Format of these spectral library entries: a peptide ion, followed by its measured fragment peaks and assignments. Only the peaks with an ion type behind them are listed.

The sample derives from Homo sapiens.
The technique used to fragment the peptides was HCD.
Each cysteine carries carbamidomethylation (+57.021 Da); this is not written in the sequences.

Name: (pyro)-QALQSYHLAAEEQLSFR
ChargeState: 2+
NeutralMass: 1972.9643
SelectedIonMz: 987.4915
peakList:
  - mz: 110.072
    intensity: 117
    ann: "imm H"
  - mz: 120.081
    intensity: 59
    ann: "imm F"
  - mz: 136.076
    intensity: 180
    ann: "imm Y"
  - mz: 175.119
    intensity: 108
    ann: "y1"
  - mz: 223.155
    intensity: 50
    ann: "int HL-CO"
  - mz: 242.150
    intensity: 80
    ann: "int LQ"
  - mz: 251.102
    intensity: 32
    ann: "int SY"
  - mz: 251.150
    intensity: 93
    ann: "int HL"
  - mz: 268.165
    intensity: 44
    ann: "a3"
  - mz: 273.136
    intensity: 36
    ann: "int YH-CO"
  - mz: 296.160
    intensity: 151
    ann: "b3"
  - mz: 301.129
    intensity: 43
    ann: "int YH"
  - mz: 313.188
    intensity: 88
    ann: "int ALQ"
  - mz: 322.187
    intensity: 78
    ann: "y2"
  - mz: 388.160
    intensity: 48
    ann: "int SYH"
  - mz: 392.192
    intensity: 31
    ann: "y3-NH3"
  - mz: 409.219
    intensity: 154
    ann: "y3"
  - mz: 414.213
    intensity: 33
    ann: "int YHL"
  - mz: 424.219
    intensity: 254
    ann: "b4"
  - mz: 493.240
    intensity: 262
    ann: "b5-H2O"
  - mz: 511.252
    intensity: 205
    ann: "b5"
  - mz: 522.307
    intensity: 92
    ann: "y4"
  - mz: 650.362
    intensity: 181
    ann: "y5"
  - mz: 650.836
    intensity: 208
    ann: "y11 2+"
  - mz: 656.304
    intensity: 124
    ann: "b6-H2O"
  - mz: 732.369
    intensity: 74
    ann: "y12 2+"
  - mz: 775.884
    intensity: 79
    ann: "y13 2+"
  - mz: 779.405
    intensity: 171
    ann: "y6"
  - mz: 783.378
    intensity: 201
    ann: "b14 2+"
  - mz: 811.373
    intensity: 605
    ann: "b7"
  - mz: 831.405
    intensity: 72
    ann: "y14-NH3 2+"
  - mz: 839.915
    intensity: 49
    ann: "y14 2+"
  - mz: 896.463
    intensity: 108
    ann: "y15 2+"
  - mz: 908.447
    intensity: 223
    ann: "y7"
  - mz: 924.456
    intensity: 331
    ann: "b8"
  - mz: 978.485
    intensity: 131
    ann: "p-H2O 2+"
  - mz: 978.985
    intensity: 198
    ann: "p-NH3 2+"
  - mz: 979.483
    intensity: 675
    ann: "y8"
  - mz: 995.495
    intensity: 270
    ann: "b9"
  - mz: 1050.521
    intensity: 1000
    ann: "y9"
  - mz: 1066.533
    intensity: 109
    ann: "b10"
  - mz: 1163.606
    intensity: 637
    ann: "y10"
  - mz: 1195.572
    intensity: 67
    ann: "b11"
  - mz: 1300.665
    intensity: 455
    ann: "y11"
  - mz: 1324.625
    intensity: 53
    ann: "b12"
  - mz: 1452.668
    intensity: 60
    ann: "b13"
  - mz: 1463.730
    intensity: 122
    ann: "y12"
  - mz: 1550.762
    intensity: 124
    ann: "y13"
How sure: firm, 99%